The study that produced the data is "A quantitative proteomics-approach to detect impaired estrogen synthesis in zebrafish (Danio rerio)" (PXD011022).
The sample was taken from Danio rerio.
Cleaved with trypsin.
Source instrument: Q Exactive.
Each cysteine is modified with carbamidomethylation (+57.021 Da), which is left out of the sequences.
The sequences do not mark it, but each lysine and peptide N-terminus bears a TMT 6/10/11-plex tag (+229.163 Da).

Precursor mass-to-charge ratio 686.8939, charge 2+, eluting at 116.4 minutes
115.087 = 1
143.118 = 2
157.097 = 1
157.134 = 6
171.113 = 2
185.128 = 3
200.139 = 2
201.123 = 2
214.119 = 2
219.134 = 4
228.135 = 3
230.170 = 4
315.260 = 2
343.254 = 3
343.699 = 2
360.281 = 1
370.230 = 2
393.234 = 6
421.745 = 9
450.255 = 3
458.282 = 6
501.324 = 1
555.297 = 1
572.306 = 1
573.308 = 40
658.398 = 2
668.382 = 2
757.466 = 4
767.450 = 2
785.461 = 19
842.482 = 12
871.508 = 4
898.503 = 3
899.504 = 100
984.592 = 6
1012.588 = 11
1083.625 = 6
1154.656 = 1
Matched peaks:
  219.134 y2
  343.254 b1
  458.282 b2
  573.308 b3
  785.461 b5
  842.482 b6
  899.504 b7
  1012.588 b8
  1083.625 b9
  1154.656 b10
  201.123 y2-H2O
  555.297 b3-H2O
  668.382 b4-H2O
  767.450 b5-H2O
  315.260 a1
  757.466 a5
  871.508 a7
  984.592 a8
  143.118 internal GL-CO
  157.097 internal VG
  157.134 internal LA-CO
  171.113 internal GL
  185.128 internal LA
  214.119 internal VGG
  228.135 internal GGL
  230.170 intact tag
Possible identities:
1. IDDLVGGLAALS: 99%
Bond coverage: 9 of 11 | Measured neutral mass: 1371.773 Da | Order not fixed by the main ion series: L4-V5, L11-S12